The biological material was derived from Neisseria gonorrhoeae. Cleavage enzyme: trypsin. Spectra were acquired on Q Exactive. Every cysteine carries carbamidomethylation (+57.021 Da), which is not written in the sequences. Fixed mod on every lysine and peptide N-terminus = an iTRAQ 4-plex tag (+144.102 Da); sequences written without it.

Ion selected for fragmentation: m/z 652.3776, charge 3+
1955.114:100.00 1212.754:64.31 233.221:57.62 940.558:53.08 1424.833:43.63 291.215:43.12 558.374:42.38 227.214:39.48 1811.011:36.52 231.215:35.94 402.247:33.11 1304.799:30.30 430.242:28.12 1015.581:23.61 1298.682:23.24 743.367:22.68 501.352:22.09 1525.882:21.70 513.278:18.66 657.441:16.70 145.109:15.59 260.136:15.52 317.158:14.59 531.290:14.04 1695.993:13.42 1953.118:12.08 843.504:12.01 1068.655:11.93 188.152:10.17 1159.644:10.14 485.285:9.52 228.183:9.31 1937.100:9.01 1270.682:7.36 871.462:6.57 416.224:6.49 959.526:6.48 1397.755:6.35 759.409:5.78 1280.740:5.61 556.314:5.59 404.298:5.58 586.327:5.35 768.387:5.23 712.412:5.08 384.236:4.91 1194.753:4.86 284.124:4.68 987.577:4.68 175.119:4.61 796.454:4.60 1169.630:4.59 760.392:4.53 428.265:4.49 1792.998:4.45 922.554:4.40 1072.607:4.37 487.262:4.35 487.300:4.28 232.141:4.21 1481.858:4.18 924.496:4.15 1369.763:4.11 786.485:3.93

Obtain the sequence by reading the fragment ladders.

The neutral mass of the precursor (m/z 652.3776, 3+) is 1954.111 Da.

y series, C-terminal residue first, counted from water plus a proton (19.018):
y1 291.215: +272.197 = K(+144.10)
y2 404.298: +113.083 = L/I
y3 501.352: +97.054 = P
y4 558.374: +57.022 = G
y5 657.441: +99.067 = V
y6 786.485: +129.044 = E
y7 843.504: +57.019 = G
y8 940.558: +97.054 = P
y9 1212.754: +272.196 = K(+144.10)
y11 1424.833: +212.079 = a gap that may be D + P (this step gives no order)
y12 1525.882: +101.049 = T
y14 1695.993: +170.111 = a gap that may be A + V, or G + L/I (this step gives no order)
MH+ exceeds the last y ion by 259.13, corresponding to D with the terminal +144.10

b series, N-terminal residue first, counted from a proton (1.007):
b1 260.136: +259.129 = D with the terminal +144.10
b2 317.158: +57.022 = G
b3 430.242: +113.084 = L/I
b4 531.290: +101.048 = T
b6 743.367: +212.077 = a gap that may be D + P (this step gives no order)
b? 1169.630: +426.263 = a gap that this step does not resolve
b? 1298.682: +129.052 = E
b? 1397.755: +99.073 = V

These singly charged ions give only part of the sequence: DGLT[gap 212.077]KPGEVGPLK. Each L may be isoleucine.

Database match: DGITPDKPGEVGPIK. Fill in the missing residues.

212.077 Da is PD, whose residues add up to 212.080.
Total: 1954.110 Da calculated, 1954.111 Da from the precursor.

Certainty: almost certain
What each peak is: y1 at 291.22, y2 at 404.30, y3 at 501.35, y4 at 558.37, y5 at 657.44, y6 at 786.49, y7 at 843.50, y8 at 940.56, y9 at 1212.75, y11 at 1424.83, y12 at 1525.88, y14 at 1695.99, b1 at 260.14, b2 at 317.16, b3 at 430.24, b4 at 531.29, b6 at 743.37, b9 at 1169.63, b10 at 1298.68, b11 at 1397.76, y8-18 at 922.55, y9-18 at 1194.75, b4-18 at 513.28, a1 at 232.14, a3 at 402.25, a10 at 1270.68, a11 at 1369.76, parent at 1955.11, PGE internal at 284.12, PDK internal at 485.29, TPDK internal at 586.33, tag ion at 145.11
Further peaks fit a co-eluting peptide: SLTVSANAQLR (2+, m/z 652.38): y1 at 175.12, y4 at 487.30, y7 at 759.41, y9 at 959.53, y10 at 1072.61